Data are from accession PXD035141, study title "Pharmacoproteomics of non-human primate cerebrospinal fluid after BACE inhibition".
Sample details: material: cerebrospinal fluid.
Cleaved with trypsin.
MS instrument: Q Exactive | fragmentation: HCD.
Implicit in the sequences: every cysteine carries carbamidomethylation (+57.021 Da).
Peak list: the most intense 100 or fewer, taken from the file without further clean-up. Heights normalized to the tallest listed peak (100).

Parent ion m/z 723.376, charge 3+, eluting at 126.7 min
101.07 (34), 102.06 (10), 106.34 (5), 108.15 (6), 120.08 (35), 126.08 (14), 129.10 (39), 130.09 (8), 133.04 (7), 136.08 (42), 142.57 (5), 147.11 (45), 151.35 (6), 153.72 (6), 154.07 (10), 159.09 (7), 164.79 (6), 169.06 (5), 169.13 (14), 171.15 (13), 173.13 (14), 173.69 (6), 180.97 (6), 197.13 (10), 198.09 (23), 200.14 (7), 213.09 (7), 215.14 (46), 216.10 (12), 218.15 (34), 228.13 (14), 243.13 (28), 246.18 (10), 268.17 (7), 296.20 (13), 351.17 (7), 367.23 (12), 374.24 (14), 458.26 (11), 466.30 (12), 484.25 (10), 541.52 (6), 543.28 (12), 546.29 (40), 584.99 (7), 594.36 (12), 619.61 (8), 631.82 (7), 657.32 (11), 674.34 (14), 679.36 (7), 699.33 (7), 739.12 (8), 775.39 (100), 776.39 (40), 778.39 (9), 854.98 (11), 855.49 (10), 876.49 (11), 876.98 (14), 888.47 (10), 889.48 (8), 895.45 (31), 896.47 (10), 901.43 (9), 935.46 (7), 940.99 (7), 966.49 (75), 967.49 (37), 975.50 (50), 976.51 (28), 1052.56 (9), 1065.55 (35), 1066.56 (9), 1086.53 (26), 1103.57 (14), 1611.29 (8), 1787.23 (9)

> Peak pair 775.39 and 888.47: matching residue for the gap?
The spacing of 113.08 matches leucine or isoleucine (L/I), whose residue mass is 113.08.

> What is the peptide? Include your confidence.
VPVAVQGEDAVQSLTQGDGVAK
Conf.: confident, 99%
Not ruled out: n/a

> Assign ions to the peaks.
101.07 is immonium Q, 102.06 is immonium E, 129.10 is y1-18, 130.09 is y1-17, 147.11 is y1, 169.13 is a2, 197.13 is b2, 198.09 is int QS-18, 200.14 is y2-18, 215.14 is int LT, 216.10 is int QS, 218.15 is y2, 228.13 is int VQ, 268.17 is int PVA, 296.20 is b3, 367.23 is b4, 374.24 is y4, 466.30 is b5, 543.28 is y11-18(2+), 546.29 is y6, 594.36 is b6, 657.32 is y7-17, 674.34 is y7, 775.39 is y8, 888.47 is y9, 889.48 is y9+i, 895.45 is b9, 966.49 is b10, 967.49 is b10+i, 975.50 is y10, 976.51 is y10+i, 1065.55 is b11, 1066.56 is b11+i, 1086.53 is y11-17, 1103.57 is y11

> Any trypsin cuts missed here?
No site was missed.

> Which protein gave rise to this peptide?
Complement C3 (C3, H9EXI6), residues 387 to 408 (other genes whose proteins hold it: 1).